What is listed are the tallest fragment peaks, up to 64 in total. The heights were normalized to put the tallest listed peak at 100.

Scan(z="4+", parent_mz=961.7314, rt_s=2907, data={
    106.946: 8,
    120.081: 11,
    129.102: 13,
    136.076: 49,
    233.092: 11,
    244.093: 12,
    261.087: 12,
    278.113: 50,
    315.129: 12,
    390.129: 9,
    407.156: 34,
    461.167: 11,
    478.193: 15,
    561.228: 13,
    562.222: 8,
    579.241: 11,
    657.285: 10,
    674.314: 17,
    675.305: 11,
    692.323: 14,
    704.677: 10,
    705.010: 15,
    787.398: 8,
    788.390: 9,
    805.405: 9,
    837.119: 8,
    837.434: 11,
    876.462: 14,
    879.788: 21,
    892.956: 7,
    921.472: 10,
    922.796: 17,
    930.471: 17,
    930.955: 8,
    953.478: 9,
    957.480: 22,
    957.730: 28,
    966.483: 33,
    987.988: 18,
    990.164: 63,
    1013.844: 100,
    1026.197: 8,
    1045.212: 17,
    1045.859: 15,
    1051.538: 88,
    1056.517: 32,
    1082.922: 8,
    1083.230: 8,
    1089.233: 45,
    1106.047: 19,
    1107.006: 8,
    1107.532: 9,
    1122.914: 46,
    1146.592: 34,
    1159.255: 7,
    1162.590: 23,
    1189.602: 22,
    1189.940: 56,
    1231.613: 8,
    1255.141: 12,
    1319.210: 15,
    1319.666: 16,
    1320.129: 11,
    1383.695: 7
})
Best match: YNEATLLAAMEGAGKLVHDEELAAAMSERGLGTPATR - 0.90
Theoretical neutral mass: 3842.8931 Da | Mass error: +0.9 ppm | Bond coverage: 16 of 36 | Measured neutral mass: 3842.896 Da | Order not fixed by the main ion series: Y1-N2, G12-A13, G14-K15, E20-R37
Fragment matches:
136.076 → Imm-Y
244.093 → internal NE
261.087 → b2-NH3
278.113 → b2
315.129 → internal NEA
390.129 → b3-NH3
407.156 → b3
461.167 → b4-NH3
478.193 → b4
561.228 → b5-H2O
562.222 → b5-NH3
579.241 → b5
674.314 → b6-H2O
675.305 → b6-NH3
692.323 → b6
704.677 → y20+++
705.010 → y20+++ isotope
787.398 → b7-H2O
788.390 → b7-NH3
805.405 → b7
876.462 → b8
879.788 → y26+++
921.472 → y18-H2O++
922.796 → y27+++
930.471 → y18++
957.480 → prec-NH3++++
957.730 → prec-NH3++++ isotope
966.483 → y28+++
987.988 → y19++
990.164 → y29+++
1013.844 → y30+++
1051.538 → y31+++
1056.517 → y20++
1089.233 → y32+++
1106.047 → y21++
1122.914 → y33+++
1146.592 → y34+++
1162.590 → y22++
1189.602 → y35+++
1189.940 → y35+++ isotope
1255.141 → y24++
1383.695 → y27++

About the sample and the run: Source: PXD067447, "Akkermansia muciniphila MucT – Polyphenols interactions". Sample species: Akkermansia muciniphila ATCC BAA-835. Sample conditions: strain: MucT (ATCC BAA-835); material: cells; medium: basal medium; treatment: vehicle control; time: 21 h. The sample was digested using trypsin. Data were collected with HCD fragmentation on Orbitrap Exploris 480.